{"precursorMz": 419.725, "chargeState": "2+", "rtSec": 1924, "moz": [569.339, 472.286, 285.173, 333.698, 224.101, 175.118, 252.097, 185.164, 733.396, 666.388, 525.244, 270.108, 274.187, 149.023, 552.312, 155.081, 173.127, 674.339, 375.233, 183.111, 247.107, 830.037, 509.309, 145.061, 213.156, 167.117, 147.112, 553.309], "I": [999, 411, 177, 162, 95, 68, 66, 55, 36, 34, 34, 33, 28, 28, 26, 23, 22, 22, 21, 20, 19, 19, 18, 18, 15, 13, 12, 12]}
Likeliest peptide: DGPPPSLR
Confidence: secure, 99%
Modifications: none
Theoretical neutral mass: 837.4345 Da
Intensity explained: 82%
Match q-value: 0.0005
Precursor neutral mass: 837.435 Da
Ions assigned: y(1) (175.118); y(3) (375.233); y(4) (472.286); y(5) (569.339); y(5)^2 (285.173); y(6) (666.388); y(6)^2 (333.698); b(3) (270.108); y(5)-NH3 (552.312); b(3)-H2O (252.097); a(2) (145.061); GP internal (155.081)

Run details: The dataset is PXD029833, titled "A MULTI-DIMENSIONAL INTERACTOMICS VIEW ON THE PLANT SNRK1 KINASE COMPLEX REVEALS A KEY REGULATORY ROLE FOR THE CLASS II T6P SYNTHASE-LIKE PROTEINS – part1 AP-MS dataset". The sample was prepared from Arabidopsis thaliana. The study maps the protein interaction landscape of the plant SnRK1 kinase complex in Arabidopsis. This part holds affinity purification–mass spectrometry runs of GSrhino-tagged SnRK1 subunits and interactors, expressed in cell cultures or seedlings, with some experiments using DSP cross-linking or digitonin. Enzyme used for proteolysis: trypsin.